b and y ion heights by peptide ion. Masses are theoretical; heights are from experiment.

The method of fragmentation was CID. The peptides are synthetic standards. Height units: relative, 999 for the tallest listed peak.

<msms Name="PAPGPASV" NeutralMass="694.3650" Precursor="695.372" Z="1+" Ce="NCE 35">
<x>527.2824 323.1714 373.2082 578.2933 491.2613 598.3195</x>
<ab>999 40 40 30 20 20</ab>
<annotation>"y6" "b4" "y4" "b7" "b6" "y7"</annotation>
</msms>

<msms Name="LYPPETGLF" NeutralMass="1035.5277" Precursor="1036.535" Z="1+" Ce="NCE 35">
<x>760.3876 871.4560 663.3348 701.3505 758.3719</x>
<ab>999 120 20 20 20</ab>
<annotation>"y7" "b8" "y6" "b6" "b7"</annotation>
</msms>

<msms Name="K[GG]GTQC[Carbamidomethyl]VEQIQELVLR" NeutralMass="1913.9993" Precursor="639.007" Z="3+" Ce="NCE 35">
<x>757.4567 579.7822 387.2714 629.3981 500.3555 870.5407 523.2402 708.3328 764.8748 288.2030 814.4091 788.3719 917.4146 998.5993 435.7740 1045.4731 459.2109 689.3035 379.2320 499.8033 529.2729 564.3246 693.8741 1158.5571 394.6896 1127.6418 613.8588 401.2143 300.1666 345.1554 643.8115 808.4272</x>
<ab>999 539 480 470 440 440 430 360 310 270 260 240 150 150 140 120 110 90 80 80 80 80 80 80 70 60 50 30 20 10 10 10</ab>
<annotation>"y6" "b9 2+" "y3" "y5" "y4" "y7" "b8 2+" "b11 2+" "b12 2+" "y2" "b13 2+" "b6" "b7" "y8" "y7 2+" "b8" "b7 2+" "b5" "y6 2+" "y8 2+" "b4" "y9 2+" "y11 2+" "b9" "b6 2+" "y9" "y10 2+" "b3" "b2" "b5 2+" "b10 2+" "y13 2+"</annotation>
</msms>

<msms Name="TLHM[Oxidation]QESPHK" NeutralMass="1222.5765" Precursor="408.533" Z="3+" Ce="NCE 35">
<x>505.2296 381.2245 539.2427 215.1390 234.6319 378.6709 468.2565 436.7002 352.1979 363.1825 422.1869 561.7717 597.2991 147.1128 284.1717 314.1496 470.7133 499.2333</x>
<ab>999 200 100 90 70 70 70 60 50 40 30 30 30 20 20 20 20 20</ab>
<annotation>"y8 2+" "y3" "b9 2+" "b2" "y4 2+" "b6 2+" "y4" "y7 2+" "b3" "y6 2+" "b7 2+" "y9 2+" "y5" "y1" "y2" "b5 2+" "b8 2+" "b4"</annotation>
</msms>

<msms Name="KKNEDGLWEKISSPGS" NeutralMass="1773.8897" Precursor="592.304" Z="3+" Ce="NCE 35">
<x>758.3937 714.8777 835.4308 580.8010 260.1241 486.2509 347.1561 759.8572 550.7722 671.3617 785.4152 804.4098 495.7482 552.2902 675.3672 615.3097 393.2112 614.8196 823.9047 990.4891 500.2827 547.2722 672.3311 806.9201 434.1881 308.1585 371.2401 638.3144 971.4945</x>
<ab>999 519 480 370 150 140 130 130 120 110 110 110 90 70 70 60 50 50 50 50 40 30 30 30 20 10 10 10 10</ab>
<annotation>"b13 2+" "b12 2+" "b15 2+" "y11 2+" "y3" "b8 2+" "y4" "y14 2+" "b9 2+" "b11 2+" "b7" "y8" "y9 2+" "y10 2+" "y7" "b5" "b7 2+" "b10 2+" "y15 2+" "y9" "b4" "y6" "b6" "b14 2+" "y5" "b5 2+" "b3" "y12 2+" "b8"</annotation>
</msms>

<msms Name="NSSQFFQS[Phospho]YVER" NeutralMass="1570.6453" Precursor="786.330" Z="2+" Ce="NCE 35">
<x>1155.4871 1008.4186 685.7925 733.2916 304.1616 711.3097 566.2933 729.3085 403.2299 642.2764 564.2413 839.3682 417.1729 861.3502 1268.4983 1370.5776 578.2472 1283.5457 1397.5409 289.1143 431.1787 504.7130 1169.4299 1006.3666</x>
<ab>999 869 819 769 420 380 360 360 330 320 310 260 180 160 120 120 60 60 60 40 30 20 20 10</ab>
<annotation>"y8" "y7" "y10 2+" "y5" "y2" "b6" "y4" "y11 2+" "y3" "y9 2+" "b5" "b7" "b4" "y6" "b10" "y10" "y8 2+" "y9" "b11" "b3" "y6 2+" "y7 2+" "b9" "b8"</annotation>
</msms>

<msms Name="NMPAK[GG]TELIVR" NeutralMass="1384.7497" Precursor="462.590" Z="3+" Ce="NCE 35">
<x>570.8404 500.3555 246.0907 443.7080 387.2714 274.1874 636.3607 486.7955 556.7921 629.3981 175.1190 250.6814 328.6629 365.7265 379.1867 414.1806 522.3140 606.3263 656.3185 730.4457</x>
<ab>999 170 150 110 90 40 40 30 20 20 10 10 10 10 10 10 10 10 10 10</ab>
<annotation>"y9 2+" "y4" "b2" "b7 2+" "y3" "y2" "y10 2+" "y7 2+" "b9 2+" "y5" "y1" "y4 2+" "b5 2+" "y6 2+" "b6 2+" "b4" "y8 2+" "b10 2+" "b5" "y6"</annotation>
</msms>

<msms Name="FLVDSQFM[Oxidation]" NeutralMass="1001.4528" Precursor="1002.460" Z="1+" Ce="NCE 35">
<x>837.4141 690.3457 742.3076 643.2392 313.1216 528.2123 475.2551 441.1802 562.2871 360.2282 855.3917</x>
<ab>999 569 320 210 180 180 160 110 80 40 20</ab>
<annotation>"b7" "b6" "y6" "y5" "y2" "y4" "b4" "y3" "b5" "b3" "y7"</annotation>
</msms>